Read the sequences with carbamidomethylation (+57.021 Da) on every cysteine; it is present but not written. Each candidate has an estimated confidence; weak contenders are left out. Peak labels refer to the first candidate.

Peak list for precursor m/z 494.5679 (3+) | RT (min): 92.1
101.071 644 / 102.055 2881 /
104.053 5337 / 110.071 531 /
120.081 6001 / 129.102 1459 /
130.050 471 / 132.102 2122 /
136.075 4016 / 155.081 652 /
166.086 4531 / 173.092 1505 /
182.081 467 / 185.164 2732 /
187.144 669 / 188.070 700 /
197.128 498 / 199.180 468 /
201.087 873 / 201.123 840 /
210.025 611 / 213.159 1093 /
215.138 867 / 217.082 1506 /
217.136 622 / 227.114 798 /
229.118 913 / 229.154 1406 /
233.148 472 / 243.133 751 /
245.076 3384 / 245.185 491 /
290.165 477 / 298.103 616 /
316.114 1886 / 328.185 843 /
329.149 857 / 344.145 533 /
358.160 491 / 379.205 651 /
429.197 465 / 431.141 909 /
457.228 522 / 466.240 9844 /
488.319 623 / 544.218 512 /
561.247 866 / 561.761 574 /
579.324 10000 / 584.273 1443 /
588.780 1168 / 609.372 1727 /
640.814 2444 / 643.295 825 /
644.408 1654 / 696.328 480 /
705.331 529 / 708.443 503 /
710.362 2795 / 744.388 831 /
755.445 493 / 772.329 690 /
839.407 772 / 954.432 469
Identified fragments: 166.086 [y1]; 379.205 [y3]; 466.240 [y4]; 579.324 [y5]; 290.165 [y5²⁺]; 710.362 [y6]; 839.407 [y7]; 954.432 [y8]; 213.159 [b2]; 328.185 [b3]; 457.228 [b4]; 643.295 [b6]; 772.329 [b7]; 185.164 [a2]; 173.092 [int EA-CO]; 201.087 [int EA]; 201.123 [int LS]; 217.082 [int DE-CO]; 229.118 [int LD]; 245.076 [int DE]; 298.103 [int DEA-H2O]; 316.114 [int DEA]; 358.160 [int LDE]; 429.197 [int LDEA]; 431.141 [int DEAD]; 102.055 [imm E]; 104.053 [imm M]; 120.081 [imm F]
Putative peptide: VLDEADEMLSRGF
Estimated probability: 0.99
Modified residues: none; Formula: C63H100N16O23S; Intensity explained: 65%; Backbone bonds with an ion: 10 of 12; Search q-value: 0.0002

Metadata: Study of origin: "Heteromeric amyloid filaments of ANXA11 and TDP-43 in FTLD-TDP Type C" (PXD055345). The material is from Homo sapiens. The sample: material: prefrontal cortex, sarkosyl-insoluble filament extract; clinical group: FTLD-TDP type C; extract: sarkosyl-insoluble, chymotrypsin digest; fraction: 2. For digestion, chymotrypsin was used. Instrument used: Q Exactive Plus. Fragmentation used: HCD.